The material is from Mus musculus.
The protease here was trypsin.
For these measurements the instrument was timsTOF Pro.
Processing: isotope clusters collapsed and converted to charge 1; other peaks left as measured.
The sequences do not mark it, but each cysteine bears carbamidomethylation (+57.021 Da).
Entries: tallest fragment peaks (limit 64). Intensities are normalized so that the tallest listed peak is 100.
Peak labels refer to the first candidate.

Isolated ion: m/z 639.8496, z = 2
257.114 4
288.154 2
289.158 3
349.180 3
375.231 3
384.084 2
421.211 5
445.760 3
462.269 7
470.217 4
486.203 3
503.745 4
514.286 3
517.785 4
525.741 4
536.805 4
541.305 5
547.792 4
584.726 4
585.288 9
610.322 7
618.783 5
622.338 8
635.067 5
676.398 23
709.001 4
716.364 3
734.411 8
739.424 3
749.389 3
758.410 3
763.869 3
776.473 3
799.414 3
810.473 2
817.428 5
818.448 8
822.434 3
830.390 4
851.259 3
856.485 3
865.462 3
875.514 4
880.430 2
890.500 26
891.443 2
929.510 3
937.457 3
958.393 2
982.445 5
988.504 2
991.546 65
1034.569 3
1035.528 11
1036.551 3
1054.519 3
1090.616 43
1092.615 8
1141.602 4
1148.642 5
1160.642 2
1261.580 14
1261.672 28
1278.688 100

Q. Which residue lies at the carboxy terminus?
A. Residue: lysine (K).

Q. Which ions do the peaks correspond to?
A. y4 at 462.269, y5 at 676.398, y7 at 890.500, y7++ at 445.760, y8 at 991.546, y9 at 1090.616, b3 at 288.154, b7 at 817.428, b9 at 1035.528, y9-H2O++ at 536.805, y10-NH3 at 1160.642, b6-H2O at 585.288, b7-H2O at 799.414, precursor at 1278.688

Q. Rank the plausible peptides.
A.
* TSVTDVK[+86.0368]FAPK 0.90